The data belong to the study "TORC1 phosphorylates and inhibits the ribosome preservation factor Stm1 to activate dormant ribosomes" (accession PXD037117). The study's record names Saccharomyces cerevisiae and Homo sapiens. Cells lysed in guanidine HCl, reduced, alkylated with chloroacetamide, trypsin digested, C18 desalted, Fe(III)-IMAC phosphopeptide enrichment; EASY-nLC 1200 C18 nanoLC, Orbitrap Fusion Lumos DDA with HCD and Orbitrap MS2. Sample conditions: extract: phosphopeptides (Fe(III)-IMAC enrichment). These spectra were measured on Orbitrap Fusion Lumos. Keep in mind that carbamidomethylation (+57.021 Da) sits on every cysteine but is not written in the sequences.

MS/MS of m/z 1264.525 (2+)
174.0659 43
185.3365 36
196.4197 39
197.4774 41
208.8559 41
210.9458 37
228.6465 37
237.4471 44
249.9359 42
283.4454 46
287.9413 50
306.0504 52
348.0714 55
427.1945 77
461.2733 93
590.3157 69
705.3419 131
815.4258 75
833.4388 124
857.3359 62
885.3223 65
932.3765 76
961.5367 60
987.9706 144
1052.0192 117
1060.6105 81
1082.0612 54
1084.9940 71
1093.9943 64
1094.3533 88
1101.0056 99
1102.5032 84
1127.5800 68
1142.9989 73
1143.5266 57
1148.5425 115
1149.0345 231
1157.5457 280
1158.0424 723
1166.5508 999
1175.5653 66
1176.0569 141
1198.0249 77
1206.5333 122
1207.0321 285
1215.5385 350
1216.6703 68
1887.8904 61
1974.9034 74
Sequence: none found
Measured neutral mass: 2527.035 Da